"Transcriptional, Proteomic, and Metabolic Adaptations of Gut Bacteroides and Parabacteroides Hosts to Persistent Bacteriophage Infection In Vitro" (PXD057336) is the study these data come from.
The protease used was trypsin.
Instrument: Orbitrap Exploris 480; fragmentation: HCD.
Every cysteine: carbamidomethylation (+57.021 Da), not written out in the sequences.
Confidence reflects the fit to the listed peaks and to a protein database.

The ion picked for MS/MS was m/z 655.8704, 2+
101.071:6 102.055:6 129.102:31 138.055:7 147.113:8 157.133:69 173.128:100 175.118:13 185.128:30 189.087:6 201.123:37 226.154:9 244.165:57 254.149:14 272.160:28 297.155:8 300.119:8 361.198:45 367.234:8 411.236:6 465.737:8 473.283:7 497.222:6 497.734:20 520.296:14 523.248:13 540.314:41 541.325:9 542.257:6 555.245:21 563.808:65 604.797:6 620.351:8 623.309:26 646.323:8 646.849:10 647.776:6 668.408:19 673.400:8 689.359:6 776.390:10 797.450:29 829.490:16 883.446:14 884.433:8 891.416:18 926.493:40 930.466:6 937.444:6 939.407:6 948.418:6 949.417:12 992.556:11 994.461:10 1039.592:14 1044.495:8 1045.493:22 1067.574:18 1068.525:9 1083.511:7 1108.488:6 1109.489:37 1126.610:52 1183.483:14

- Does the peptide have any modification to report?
  Modifications to report: none.

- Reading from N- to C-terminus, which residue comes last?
  K, that is, lysine.

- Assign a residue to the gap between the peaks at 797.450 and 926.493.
  The residue mass of glutamate (E) is 129.043, which matches the gap of 129.043.

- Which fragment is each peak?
  147.113 is y1+ +K, 244.165 is y2+ +P, 540.314 is y5+ +PAQ, 668.408 is y6+ +K, 797.450 is y7+ +E, 926.493 is y8+ +E, 520.296 is y9++ +L, 1126.610 is y10+ +S, 563.808 is y10++, 620.351 is y11++ +I, 185.128 is b2+ +AI, 272.160 is b3+ +S, 1067.574 is b10+, 129.102 is y1-H2O+, 226.154 is y2-H2O+, 254.149 is b3-H2O+, 367.234 is b4-H2O+, 157.133 is a2+, 173.128 is int. IS-CO, 201.123 is int. IS, 297.155 is int. PAQ, 101.071 is imm(Q), 102.055 is imm(E)

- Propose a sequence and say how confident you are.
  AISLEEKPAQPK (99%)

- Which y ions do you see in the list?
  y1, y2, y5, y6, y7, y8, y9, y10 and y11.

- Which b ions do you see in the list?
  b2, b3 and b10.

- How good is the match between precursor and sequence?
  Calc. m/z 655.8694, error +1.6 ppm.